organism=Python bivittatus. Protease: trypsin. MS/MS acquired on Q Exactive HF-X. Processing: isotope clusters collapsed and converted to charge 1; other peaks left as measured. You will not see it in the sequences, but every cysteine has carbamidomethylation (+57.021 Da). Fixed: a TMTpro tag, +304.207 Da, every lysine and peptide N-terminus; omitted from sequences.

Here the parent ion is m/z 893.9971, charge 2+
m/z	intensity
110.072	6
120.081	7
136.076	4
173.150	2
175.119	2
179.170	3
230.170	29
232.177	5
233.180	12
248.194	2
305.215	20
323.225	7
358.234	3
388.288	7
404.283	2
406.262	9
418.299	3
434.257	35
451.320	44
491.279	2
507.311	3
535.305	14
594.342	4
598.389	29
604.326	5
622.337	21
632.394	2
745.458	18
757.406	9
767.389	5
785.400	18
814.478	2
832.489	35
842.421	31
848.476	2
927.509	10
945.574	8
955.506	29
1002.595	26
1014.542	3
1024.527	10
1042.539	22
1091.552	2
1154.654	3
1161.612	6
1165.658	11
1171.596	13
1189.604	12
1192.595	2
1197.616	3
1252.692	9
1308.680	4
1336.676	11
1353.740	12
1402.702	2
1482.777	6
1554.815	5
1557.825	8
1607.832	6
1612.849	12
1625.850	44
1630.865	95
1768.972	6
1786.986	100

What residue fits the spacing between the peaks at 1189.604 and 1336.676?
The spacing comes out at 147.072. That corresponds to phenylalanine (F), residue mass 147.068.

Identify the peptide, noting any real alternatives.
ETSYGLSFFK
Conf.: confident, 99%

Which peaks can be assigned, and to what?
y1 451.32
y2 598.39
y3 745.46
y4 832.49
y5 945.57
y6 1002.60
y7 1165.66
y8 1252.69
y9 1353.74
b1 434.26
b2 535.31
b3 622.34
b4 785.40
b5 842.42
b6 955.51
b7 1042.54
b8 1189.60
b9 1336.68
y4-H2O 814.48
b3-H2O 604.33
b4-H2O 767.39
b7-H2O 1024.53
b8-H2O 1171.60
a1 406.26
a2 507.31
a3 594.34
a4 757.41
a6 927.51
a7 1014.54
a8 1161.61
a9 1308.68
p 1786.99
imm. F 120.08
imm. Y 136.08
tag ion 305.22